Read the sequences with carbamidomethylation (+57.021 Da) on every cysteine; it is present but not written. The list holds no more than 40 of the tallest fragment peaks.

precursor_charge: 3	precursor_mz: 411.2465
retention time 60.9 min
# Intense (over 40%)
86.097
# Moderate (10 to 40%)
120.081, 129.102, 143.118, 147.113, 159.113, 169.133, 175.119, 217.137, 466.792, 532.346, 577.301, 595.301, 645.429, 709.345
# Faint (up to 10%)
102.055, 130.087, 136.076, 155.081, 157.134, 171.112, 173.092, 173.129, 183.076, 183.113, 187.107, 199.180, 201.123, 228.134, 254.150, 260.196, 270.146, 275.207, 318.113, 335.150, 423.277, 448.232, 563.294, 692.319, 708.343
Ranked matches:
#1 EAVSSLISAVKK: 99%
Modifications: none
Formula: C54H98N14O18
Error: -0.6 ppm
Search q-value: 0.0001
Measured neutral mass: 1230.718 Da
Peaks accounted for: [(147.113, "y1"), (275.207, "y2"), (532.346, "y5"), (645.429, "y6"), (423.277, "y8^2+"), (466.792, "y9^2+"), (129.102, "y1-H2O"), (130.087, "y1-NH3"), (183.076, "b2-H2O"), (102.055, "a1"), (173.092, "a2"), (86.097, "imm. L/I")]

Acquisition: The digest was prepared with trypsin.